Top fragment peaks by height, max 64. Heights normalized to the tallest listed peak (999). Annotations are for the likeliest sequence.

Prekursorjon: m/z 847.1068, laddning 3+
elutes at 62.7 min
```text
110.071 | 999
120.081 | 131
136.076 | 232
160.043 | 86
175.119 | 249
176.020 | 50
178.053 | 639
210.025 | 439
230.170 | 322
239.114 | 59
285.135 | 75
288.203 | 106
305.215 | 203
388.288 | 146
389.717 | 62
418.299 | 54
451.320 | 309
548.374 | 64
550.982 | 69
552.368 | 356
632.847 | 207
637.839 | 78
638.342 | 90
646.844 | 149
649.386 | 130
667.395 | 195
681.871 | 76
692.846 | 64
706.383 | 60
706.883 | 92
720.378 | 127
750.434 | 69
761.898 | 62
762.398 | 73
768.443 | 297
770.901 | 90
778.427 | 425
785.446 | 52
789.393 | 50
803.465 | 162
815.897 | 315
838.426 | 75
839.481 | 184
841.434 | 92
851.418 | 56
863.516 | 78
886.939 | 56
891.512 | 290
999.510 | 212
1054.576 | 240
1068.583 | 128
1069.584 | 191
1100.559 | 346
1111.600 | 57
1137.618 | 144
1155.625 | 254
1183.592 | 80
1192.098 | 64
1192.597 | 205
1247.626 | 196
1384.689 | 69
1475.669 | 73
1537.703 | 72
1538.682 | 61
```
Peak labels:
451.320	y1
552.368	y2
667.395	y3
768.443	y4
839.481	y5
999.510	y6
1100.559	y7
1247.626	y8
1384.689	y9
692.846	y9++
649.386	b3
778.427	b4
389.717	b4++
891.512	b5
1054.576	b6
1155.625	b7
646.844	b8++
720.378	b9++
770.901	b10++
750.434	y4-H2O
815.897	y11-H2O++
1137.618	b7-H2O
637.839	b8-H2O++
761.898	b10-H2O++
863.516	a5
841.434	precursor-NH3+++
239.114	int TH
285.135	int HF
110.071	H immonium
120.081	F immonium
136.076	Y immonium
305.215	tag ion
638.342	b8-H2O++ isotope
762.398	b10-H2O++ isotope
Sequence: DTK[+304.2071]EIYTHFTC[+57.0215]ATDTK[+304.2071]
Certainty: confident
Modifications: a TMTpro tag on K3, carbamidomethylation on C11 and a TMTpro tag on K16; Elemental formula: C99[13C]14H177N23[15N]4O36S; Calculated monoisotopic mass: 2538.2921 Da; Precursor error: +2.5 ppm; Bond coverage: 13 of 15; Order not shown by the fragments: D1-K3

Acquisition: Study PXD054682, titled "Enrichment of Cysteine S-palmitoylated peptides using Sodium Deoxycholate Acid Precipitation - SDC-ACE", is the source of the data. Species in the dataset: Acyrthosiphon pisum and Mus musculus. Digestion of the proteins employed trypsin. Fragmented using HCD.